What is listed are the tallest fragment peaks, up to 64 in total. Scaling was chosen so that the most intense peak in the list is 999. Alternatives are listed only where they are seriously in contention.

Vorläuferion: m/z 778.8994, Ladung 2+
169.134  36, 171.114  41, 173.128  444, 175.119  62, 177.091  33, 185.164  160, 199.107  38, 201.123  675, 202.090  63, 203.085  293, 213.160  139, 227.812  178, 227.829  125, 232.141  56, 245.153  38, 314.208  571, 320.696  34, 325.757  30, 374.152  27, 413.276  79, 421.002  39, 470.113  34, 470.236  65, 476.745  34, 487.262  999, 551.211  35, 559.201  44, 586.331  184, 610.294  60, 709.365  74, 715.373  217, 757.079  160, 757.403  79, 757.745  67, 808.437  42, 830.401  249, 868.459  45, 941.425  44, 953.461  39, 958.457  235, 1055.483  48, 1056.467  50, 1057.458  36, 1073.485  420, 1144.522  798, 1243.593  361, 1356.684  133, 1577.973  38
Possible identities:
1. TVLVADQDEVPGTGR: firm
Calculated mass: 1555.7842 Da
Bonds covered: 11 of 14
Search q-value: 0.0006
Precursor neutral mass: 1555.784 Da
Order taken from the database: T1-V2, P11-T13
Marked peaks: [(171.114, "int. VA"), (173.128, "a2"), (175.119, "y1"), (185.164, "int. VL-CO"), (201.123, "b2"), (213.160, "int. VL"), (232.141, "y2"), (314.208, "b3"), (413.276, "b4"), (470.236, "y5-NH3"), (487.262, "y5"), (586.331, "y6"), (715.373, "y7"), (830.401, "y8"), (941.425, "y9-NH3"), (953.461, "b9-H2O"), (958.457, "y9"), (1055.483, "y10-H2O"), (1056.467, "y10-NH3"), (1073.485, "y10"), (1144.522, "y11"), (1243.593, "y12"), (1356.684, "y13")]

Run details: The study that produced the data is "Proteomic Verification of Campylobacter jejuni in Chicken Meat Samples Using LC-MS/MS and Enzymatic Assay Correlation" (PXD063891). Bacterial colonies isolated from retail chicken meat, screened with a chromogenic hippuricase assay for Campylobacter jejuni, were analysed by shotgun proteomics to verify species identity. Isolates with both positive and negative enzymatic results were included. Conditions of this sample: material: bacterial colonies isolated from retail chicken meat; medium: selective agar, microaerobic, 37 °C; extract: whole-cell lysate, in-gel trypsin digest. Enzymatic digestion was performed using trypsin. Acquisition was done on Orbitrap Exploris 240.